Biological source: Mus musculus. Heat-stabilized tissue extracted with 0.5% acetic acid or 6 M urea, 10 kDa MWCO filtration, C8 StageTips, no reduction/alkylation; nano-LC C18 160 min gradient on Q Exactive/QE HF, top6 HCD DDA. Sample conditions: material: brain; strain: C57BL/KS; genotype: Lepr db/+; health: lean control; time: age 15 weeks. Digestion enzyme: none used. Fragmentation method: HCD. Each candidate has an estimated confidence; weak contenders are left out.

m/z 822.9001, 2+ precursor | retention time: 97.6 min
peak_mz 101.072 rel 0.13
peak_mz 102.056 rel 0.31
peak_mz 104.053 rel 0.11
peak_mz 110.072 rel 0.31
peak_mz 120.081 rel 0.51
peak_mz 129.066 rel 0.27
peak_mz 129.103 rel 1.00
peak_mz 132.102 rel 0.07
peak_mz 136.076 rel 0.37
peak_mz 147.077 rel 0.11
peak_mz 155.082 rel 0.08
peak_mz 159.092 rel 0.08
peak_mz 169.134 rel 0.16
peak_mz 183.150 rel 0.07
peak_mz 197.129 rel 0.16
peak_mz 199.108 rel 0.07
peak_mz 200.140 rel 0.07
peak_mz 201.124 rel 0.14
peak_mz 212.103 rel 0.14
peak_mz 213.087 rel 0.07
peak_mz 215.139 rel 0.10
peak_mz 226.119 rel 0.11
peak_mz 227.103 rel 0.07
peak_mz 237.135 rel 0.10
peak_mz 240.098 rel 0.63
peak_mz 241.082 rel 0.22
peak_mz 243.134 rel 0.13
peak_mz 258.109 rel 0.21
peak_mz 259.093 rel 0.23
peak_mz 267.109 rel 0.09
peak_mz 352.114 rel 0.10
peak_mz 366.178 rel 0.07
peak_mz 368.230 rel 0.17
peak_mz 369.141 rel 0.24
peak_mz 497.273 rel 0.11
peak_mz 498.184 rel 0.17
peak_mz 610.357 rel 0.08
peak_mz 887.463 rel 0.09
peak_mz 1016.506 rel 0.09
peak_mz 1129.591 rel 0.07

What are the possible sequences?
EQEELENYIEHVL
Match confidence: 90%
Other candidates: none

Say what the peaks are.
| m/z | ion |
|---|---|
| 101.072 | immonium Q |
| 102.056 | a(1) |
| 110.072 | immonium H |
| 132.102 | y(1) |
| 136.076 | immonium Y |
| 215.139 | int EL-CO |
| 237.135 | int HV |
| 240.098 | b(2)-H2O |
| 241.082 | b(2)-NH3 |
| 243.134 | int EL |
| 258.109 | b(2) |
| 259.093 | int EE |
| 267.109 | int EH |
| 366.178 | int EHV |
| 368.230 | y(3) |
| 369.141 | b(3)-H2O |
| 497.273 | y(4) |
| 498.184 | b(4)-H2O |
| 610.357 | y(5) |
| 887.463 | y(7) |
| 1016.506 | y(8) |
| 1129.591 | y(9) |